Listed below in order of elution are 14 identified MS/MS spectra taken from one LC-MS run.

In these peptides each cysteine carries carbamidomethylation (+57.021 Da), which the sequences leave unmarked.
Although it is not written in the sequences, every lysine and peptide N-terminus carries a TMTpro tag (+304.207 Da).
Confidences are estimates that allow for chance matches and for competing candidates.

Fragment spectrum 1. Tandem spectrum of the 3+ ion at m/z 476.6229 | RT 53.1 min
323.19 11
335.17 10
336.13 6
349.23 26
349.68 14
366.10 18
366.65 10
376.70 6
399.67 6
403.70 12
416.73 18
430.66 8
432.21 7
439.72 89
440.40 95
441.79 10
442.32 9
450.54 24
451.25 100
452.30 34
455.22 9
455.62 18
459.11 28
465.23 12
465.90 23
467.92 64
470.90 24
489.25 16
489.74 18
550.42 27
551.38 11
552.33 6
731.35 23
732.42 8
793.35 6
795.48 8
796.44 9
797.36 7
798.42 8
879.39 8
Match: LQGGAM[+15.9949]VK [99%]
Calculated monoisotopic mass: 1426.8463 Da
Cleavages seen: 4 of 7
Measured neutral mass: 1426.847 Da
Order not shown by the fragments: L1-Q2, G3-A5
Interpreted peaks: 451.25 -> y1, 550.42 -> y2, 349.23 -> y3++, 441.79 -> y6++, 731.35 -> b5, 366.10 -> b5++, 439.72 -> b6++, 489.74 -> b7++, 430.66 -> b6-H2O++, 470.90 -> precursor-H2O+++, 452.30 -> y1 iso1, 551.38 -> y2 iso1, 732.42 -> b5 iso1

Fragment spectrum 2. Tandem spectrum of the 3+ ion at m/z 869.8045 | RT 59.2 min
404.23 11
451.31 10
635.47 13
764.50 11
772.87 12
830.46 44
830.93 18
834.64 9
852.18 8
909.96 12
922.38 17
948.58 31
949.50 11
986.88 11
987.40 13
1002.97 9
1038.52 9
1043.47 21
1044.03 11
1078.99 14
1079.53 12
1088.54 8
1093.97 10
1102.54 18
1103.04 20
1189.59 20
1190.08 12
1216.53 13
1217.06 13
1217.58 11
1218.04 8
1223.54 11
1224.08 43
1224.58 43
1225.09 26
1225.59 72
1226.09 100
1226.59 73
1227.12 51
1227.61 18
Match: VQAGENGGAQGRDDAIELAK [99%]
Calculated monoisotopic mass: 2606.3909 Da
Cleavages seen: 12 of 19
Measured neutral mass: 2606.392 Da
Order not shown by the fragments: G4-E5, N6-A9, G11-D13, A15-I16
Interpreted peaks: 451.31 -> y1, 635.47 -> y3, 764.50 -> y4, 948.58 -> y6, 909.96 -> y15++, 1002.97 -> y17++, 1038.52 -> y18++, 1103.04 -> y19++, 404.23 -> b1, 1088.54 -> b9, 1216.53 -> b10, 772.87 -> b13++, 830.46 -> b14++, 922.38 -> b16++, 987.40 -> b17++, 1043.47 -> b18++, 1078.99 -> b19++, 949.50 -> y6 iso1

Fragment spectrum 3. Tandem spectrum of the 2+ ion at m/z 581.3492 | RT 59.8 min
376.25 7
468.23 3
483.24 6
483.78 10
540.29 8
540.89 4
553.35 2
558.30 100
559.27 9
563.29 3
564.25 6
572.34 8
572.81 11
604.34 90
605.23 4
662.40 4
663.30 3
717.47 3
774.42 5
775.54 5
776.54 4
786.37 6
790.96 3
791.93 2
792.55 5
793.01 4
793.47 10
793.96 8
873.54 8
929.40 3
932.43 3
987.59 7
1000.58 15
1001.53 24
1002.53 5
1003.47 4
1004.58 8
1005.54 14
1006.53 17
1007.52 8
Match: ALDIGVNR [99%]
Calculated monoisotopic mass: 1160.6838 Da
Cleavages seen: 6 of 7
Measured neutral mass: 1160.684 Da
Order not shown by the fragments: L2-D3
Interpreted peaks: 558.30 -> y5, 786.37 -> y7, 376.25 -> b1, 604.34 -> b3, 717.47 -> b4, 774.42 -> b5, 873.54 -> b6, 987.59 -> b7, 540.29 -> y5-H2O, 572.34 -> precursor-H2O++, 559.27 -> y5 iso1, 605.23 -> b3 iso1

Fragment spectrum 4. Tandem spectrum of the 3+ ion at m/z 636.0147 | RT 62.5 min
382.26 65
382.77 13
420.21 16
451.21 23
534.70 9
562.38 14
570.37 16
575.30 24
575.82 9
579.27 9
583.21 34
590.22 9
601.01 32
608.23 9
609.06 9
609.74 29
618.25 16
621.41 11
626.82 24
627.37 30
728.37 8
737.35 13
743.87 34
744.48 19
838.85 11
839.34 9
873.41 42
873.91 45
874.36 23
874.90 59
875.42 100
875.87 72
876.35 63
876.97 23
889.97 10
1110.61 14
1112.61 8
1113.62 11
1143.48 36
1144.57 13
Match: DWSTAYDVGRK [90%]
Calculated monoisotopic mass: 1905.0242 Da
Cleavages seen: 4 of 10
Measured neutral mass: 1905.022 Da
Order not shown by the fragments: W2-T4, A5-D7, V8-R10
Interpreted peaks: 451.21 -> y1, 382.26 -> y4++, 1112.61 -> y7, 743.87 -> y10++, 420.21 -> b1, 1143.48 -> b7, 728.37 -> b10++, 1144.57 -> b7 iso1

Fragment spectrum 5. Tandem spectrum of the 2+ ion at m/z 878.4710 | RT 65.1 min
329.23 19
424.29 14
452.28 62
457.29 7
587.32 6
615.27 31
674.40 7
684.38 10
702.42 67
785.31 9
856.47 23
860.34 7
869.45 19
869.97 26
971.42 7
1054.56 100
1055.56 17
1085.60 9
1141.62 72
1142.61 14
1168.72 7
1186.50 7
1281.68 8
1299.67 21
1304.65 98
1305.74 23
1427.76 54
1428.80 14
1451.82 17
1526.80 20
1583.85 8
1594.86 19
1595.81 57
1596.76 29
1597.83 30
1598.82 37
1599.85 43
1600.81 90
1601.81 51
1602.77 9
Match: FYSPATNTIQPGR [99%]
Calculated monoisotopic mass: 1754.9276 Da
Cleavages seen: 8 of 12
Measured neutral mass: 1754.927 Da
Order not shown by the fragments: P4-T6, P11-R13
Interpreted peaks: 329.23 -> y3, 457.29 -> y4, 785.31 -> y7, 1054.56 -> y10, 1141.62 -> y11, 1304.65 -> y12, 452.28 -> b1, 615.27 -> b2, 702.42 -> b3, 971.42 -> b6, 1085.60 -> b7, 1186.50 -> b8, 1299.67 -> b9, 1427.76 -> b10, 684.38 -> b3-H2O, 1168.72 -> b8-H2O, 1281.68 -> b9-H2O, 424.29 -> a1, 587.32 -> a2, 674.40 -> a3, 1055.56 -> y10 iso1, 1142.61 -> y11 iso1, 1305.74 -> y12 iso1, 1428.80 -> b10 iso1

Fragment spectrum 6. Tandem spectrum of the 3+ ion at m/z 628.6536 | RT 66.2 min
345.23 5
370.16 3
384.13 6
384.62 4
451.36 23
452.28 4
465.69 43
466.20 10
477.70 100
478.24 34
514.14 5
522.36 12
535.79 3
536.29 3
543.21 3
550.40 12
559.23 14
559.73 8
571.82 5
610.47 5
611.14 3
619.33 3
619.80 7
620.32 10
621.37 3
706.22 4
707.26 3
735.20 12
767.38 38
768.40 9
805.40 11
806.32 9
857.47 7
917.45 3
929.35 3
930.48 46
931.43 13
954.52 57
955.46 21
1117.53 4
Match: SGGGGFYPPDEVIER [90%]
Calculated monoisotopic mass: 1882.9386 Da
Cleavages seen: 3 of 14
Measured neutral mass: 1882.939 Da
Order not shown by the fragments: S1-F6, P9-R15
Interpreted peaks: 857.47 -> y7, 954.52 -> y8, 477.70 -> y8++, 1117.53 -> y9, 559.23 -> y9++, 767.38 -> b6, 930.48 -> b7, 465.69 -> b7++, 550.40 -> y9-H2O++, 620.32 -> b5 or b10++, 768.40 -> b6 iso1, 931.43 -> b7 iso1, 955.46 -> y8 iso1

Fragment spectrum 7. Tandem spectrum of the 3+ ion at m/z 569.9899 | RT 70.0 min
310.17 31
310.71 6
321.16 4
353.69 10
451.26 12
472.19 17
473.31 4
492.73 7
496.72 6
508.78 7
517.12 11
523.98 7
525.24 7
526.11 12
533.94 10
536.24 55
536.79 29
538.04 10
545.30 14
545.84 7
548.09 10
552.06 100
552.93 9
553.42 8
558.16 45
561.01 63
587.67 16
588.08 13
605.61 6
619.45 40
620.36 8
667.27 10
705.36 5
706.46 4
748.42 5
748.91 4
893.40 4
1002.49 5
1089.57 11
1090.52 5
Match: TFFNSTSPAK [90%]
Calculated monoisotopic mass: 1706.9489 Da
Cleavages seen: 3 of 9
Measured neutral mass: 1706.948 Da
Order not shown by the fragments: T1-F2, F3-T6, P8-K10
Interpreted peaks: 619.45 -> y3, 310.17 -> y3++, 353.69 -> y4++, 553.42 -> b2, 1002.49 -> b6, 1089.57 -> b7, 545.30 -> b7++, 492.73 -> b6-H2O++, 536.24 -> b7-H2O++, 525.24 -> a2, 451.26 -> y1 or b5++, 1090.52 -> b7 iso1

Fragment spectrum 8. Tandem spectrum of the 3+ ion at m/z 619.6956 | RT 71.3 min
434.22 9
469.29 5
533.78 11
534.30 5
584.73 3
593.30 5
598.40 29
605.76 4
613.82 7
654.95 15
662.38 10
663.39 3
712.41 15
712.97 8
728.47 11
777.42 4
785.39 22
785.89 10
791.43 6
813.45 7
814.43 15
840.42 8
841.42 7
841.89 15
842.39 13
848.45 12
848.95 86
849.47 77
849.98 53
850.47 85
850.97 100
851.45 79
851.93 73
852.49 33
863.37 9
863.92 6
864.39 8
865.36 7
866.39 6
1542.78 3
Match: EAKEELFNLR [90%]
Calculated monoisotopic mass: 1856.0653 Da
Cleavages seen: 7 of 9
Measured neutral mass: 1856.065 Da
Order not shown by the fragments: A2-E4
Interpreted peaks: 662.38 -> y5, 791.43 -> y6, 712.41 -> y9++, 434.22 -> b1, 533.78 -> b4++, 598.40 -> b5++, 654.95 -> b6++, 728.47 -> b7++, 785.39 -> b8++, 841.89 -> b9++, 613.82 -> precursor-H2O+++, 663.39 -> y5 iso1

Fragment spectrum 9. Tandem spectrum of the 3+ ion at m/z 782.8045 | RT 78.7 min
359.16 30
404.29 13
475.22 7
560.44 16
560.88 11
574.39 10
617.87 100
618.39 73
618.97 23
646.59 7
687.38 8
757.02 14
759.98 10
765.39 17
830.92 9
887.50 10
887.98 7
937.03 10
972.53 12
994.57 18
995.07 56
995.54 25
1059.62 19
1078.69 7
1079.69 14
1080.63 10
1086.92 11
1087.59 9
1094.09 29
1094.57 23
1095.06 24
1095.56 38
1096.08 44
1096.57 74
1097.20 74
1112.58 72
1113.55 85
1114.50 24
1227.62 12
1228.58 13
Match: VAVLKDGLLQQVDSPR [99%]
Calculated monoisotopic mass: 2345.3928 Da
Cleavages seen: 11 of 15
Measured neutral mass: 2345.392 Da
Order not shown by the fragments: V12-D13, S14-P15
Interpreted peaks: 359.16 -> y3, 1112.58 -> y10, 1227.62 -> y11, 830.92 -> y12++, 972.53 -> y15++, 404.29 -> b1, 475.22 -> b2, 574.39 -> b3, 687.38 -> b4, 560.44 -> b5++, 617.87 -> b6++, 646.59 -> b7++, 759.98 -> b9++, 887.98 -> b11++, 995.07 -> b13++, 1086.92 -> b15++, 1094.57 -> y10-H2O, 937.03 -> b12++ or y14++

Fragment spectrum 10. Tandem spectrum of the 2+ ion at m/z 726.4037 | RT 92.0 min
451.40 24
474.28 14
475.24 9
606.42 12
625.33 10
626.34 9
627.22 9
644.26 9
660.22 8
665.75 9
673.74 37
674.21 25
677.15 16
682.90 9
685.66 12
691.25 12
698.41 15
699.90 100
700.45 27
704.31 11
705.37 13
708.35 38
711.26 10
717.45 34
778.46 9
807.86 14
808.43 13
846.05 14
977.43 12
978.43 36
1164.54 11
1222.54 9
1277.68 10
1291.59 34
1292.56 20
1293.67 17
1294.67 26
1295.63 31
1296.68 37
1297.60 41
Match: GLTAMAEWIR [90%]
Calculated monoisotopic mass: 1450.7927 Da
Cleavages seen: 5 of 9
Measured neutral mass: 1450.793 Da
Order not shown by the fragments: G1-L2, T3-M5, A6-E7
Interpreted peaks: 474.28 -> y3, 674.21 -> y5, 977.43 -> y8, 778.46 -> b5, 978.43 -> b7, 1164.54 -> b8, 1277.68 -> b9, 717.45 -> precursor-H2O++

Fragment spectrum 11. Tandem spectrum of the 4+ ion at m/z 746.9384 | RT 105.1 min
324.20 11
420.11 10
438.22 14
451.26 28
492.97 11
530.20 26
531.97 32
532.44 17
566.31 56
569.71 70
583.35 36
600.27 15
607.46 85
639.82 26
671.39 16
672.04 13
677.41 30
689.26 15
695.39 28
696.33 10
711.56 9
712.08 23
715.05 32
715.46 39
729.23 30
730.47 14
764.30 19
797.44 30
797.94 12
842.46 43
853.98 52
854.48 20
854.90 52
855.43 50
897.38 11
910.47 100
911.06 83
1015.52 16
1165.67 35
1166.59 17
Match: IHSGLGDAAPATVVIIPILFEDK [90%]
Calculated monoisotopic mass: 2983.7243 Da
Cleavages seen: 9 of 22
Measured neutral mass: 2983.724 Da
Order not shown by the fragments: I1-D7, A8-V14, P17-I18
Interpreted peaks: 451.26 -> y1, 566.31 -> y2, 695.39 -> y3, 842.46 -> y4, 1165.67 -> y7, 583.35 -> y7++, 492.97 -> b7++, 797.44 -> b14++, 853.98 -> b15++, 910.47 -> b16++, 1015.52 -> b18++, 677.41 -> y3-H2O, 671.39 -> a4, 696.33 -> y3 iso1, 1166.59 -> y7 iso1

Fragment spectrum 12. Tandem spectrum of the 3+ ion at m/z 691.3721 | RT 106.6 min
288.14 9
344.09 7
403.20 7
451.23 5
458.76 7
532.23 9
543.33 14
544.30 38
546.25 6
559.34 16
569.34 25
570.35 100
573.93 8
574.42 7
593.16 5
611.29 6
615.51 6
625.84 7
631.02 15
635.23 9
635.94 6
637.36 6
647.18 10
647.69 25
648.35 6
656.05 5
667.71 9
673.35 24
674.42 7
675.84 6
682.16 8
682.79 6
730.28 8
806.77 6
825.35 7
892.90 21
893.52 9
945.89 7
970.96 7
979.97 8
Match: APAWWFAEVVAHDLR [90%]
Calculated monoisotopic mass: 2071.0964 Da
Cleavages seen: 7 of 14
Measured neutral mass: 2071.094 Da
Order not shown by the fragments: A1-A3, W5-F6, A7-V9, A11-H12, L14-R15
Interpreted peaks: 288.14 -> y2, 403.20 -> y3, 611.29 -> y5, 544.30 -> b3, 730.28 -> b4, 532.23 -> b6++, 682.16 -> b9++, 892.90 -> b13++, 673.35 -> b9-H2O++ or b9-NH3++

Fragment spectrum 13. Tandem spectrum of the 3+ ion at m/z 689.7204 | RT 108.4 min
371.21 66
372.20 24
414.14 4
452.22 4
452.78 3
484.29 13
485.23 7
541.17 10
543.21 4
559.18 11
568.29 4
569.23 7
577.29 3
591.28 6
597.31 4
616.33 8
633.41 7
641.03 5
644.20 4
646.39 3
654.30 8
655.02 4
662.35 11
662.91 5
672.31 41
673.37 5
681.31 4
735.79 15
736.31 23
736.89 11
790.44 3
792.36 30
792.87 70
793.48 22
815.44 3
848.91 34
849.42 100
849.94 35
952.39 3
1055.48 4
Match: GVTDIIADYAM[+15.9949]LLPVR [90%]
Calculated monoisotopic mass: 2066.1407 Da
Cleavages seen: 6 of 15
Measured neutral mass: 2066.139 Da
Order not shown by the fragments: G1-I5, I6-Y9, P14-R16
Interpreted peaks: 371.21 -> y3, 484.29 -> y4, 597.31 -> y5, 815.44 -> y7, 790.44 -> b5, 662.35 -> b10++, 736.31 -> b11++, 792.87 -> b12++, 849.42 -> b13++, 372.20 -> y3 iso1

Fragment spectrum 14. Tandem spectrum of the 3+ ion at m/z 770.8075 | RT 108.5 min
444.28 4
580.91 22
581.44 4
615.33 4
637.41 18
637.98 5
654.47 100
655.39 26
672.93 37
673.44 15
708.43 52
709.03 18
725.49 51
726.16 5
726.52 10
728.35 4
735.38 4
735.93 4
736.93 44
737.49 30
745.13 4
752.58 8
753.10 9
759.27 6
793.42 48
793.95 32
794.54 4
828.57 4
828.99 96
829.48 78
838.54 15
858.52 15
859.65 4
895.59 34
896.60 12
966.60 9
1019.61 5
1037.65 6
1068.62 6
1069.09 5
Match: EIVLVSSGAIAAGLAPLGLVR [90%]
Calculated monoisotopic mass: 2309.4007 Da
Cleavages seen: 10 of 20
Measured neutral mass: 2309.401 Da
Order not shown by the fragments: E1-V5, S6-A9, P16-L17, G18-V20
Interpreted peaks: 444.28 -> y4, 654.47 -> y6, 725.49 -> y7, 838.54 -> y8, 895.59 -> y9, 966.60 -> y10, 1037.65 -> y11, 858.52 -> b5, 580.91 -> b9++, 672.93 -> b11++, 708.43 -> b12++, 736.93 -> b13++, 793.42 -> b14++, 828.99 -> b15++, 1068.62 -> b20++, 637.41 -> b10++ or y6-NH3, 655.39 -> y6 iso1, 859.65 -> b5 iso1, 896.60 -> y9 iso1

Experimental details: Sample source (organism): Streptomyces formicae. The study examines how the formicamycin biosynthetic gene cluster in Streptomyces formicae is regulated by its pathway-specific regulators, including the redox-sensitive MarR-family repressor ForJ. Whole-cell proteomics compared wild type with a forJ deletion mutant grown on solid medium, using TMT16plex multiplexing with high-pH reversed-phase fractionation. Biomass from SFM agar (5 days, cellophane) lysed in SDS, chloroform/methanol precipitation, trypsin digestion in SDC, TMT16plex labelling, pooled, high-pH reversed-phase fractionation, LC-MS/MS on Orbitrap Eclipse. Sample details: material: whole-cell biomass; medium: SFM agar; time: 5 days growth. Proteins were digested with trypsin. Spectra were recorded on Orbitrap Eclipse using CID fragmentation. Fragment m/z values are accurate only to about 0.5.